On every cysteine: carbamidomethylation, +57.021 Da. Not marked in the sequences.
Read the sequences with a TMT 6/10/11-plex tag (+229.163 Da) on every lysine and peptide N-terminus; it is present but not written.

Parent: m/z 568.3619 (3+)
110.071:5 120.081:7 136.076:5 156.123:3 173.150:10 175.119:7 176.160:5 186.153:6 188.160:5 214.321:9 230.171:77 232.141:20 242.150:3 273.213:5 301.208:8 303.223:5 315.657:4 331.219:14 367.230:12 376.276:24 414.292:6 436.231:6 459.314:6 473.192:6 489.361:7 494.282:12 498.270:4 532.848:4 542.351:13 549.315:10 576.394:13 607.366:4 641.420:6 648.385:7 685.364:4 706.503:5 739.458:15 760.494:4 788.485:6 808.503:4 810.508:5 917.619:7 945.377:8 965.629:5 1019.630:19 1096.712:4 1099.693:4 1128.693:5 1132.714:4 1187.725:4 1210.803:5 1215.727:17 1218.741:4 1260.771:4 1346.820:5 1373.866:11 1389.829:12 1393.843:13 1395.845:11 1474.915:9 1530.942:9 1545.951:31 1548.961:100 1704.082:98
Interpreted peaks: 136.08 [imm Y] | 230.17 [intact tag] | 303.22 [a1+] | 331.22 [b1+] | 376.28 [y1+] | 489.36 [y2+] | 494.28 [b2+] | 576.39 [y3+] | 607.37 [b3+] | 739.46 [y4+] | 1096.71 [y5+]
Candidate peptides: {"TYLKYSIK": "90%"}
Calculated mass: 1702.0638 Da
Precursor mass error: +0.1 ppm
Protein match: Histone H1.10 (H1-10, Q92522)
Location: 87-94
Protein's organism: Homo sapiens
Measured neutral mass: 1702.064 Da

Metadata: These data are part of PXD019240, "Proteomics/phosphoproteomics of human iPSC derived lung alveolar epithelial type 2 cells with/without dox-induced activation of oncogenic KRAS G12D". Organism of origin: Homo sapiens. Experimental condition: strain: iPSC line with NKX2-1 GFP and SFTPC tdTomato reporters; material: iPSC-derived alveolar epithelial type 2 cells; genotype: doxycycline-inducible KRAS G12D in AAVS1; extract: whole proteome; tmt mix: doxycycline vs vehicle. The peptides come from proteins digested with trypsin. For these measurements the instrument was Q Exactive HF-X. The peak lists were processed by MaxQuant, which moves fragments of known charge to their 1+ m/z.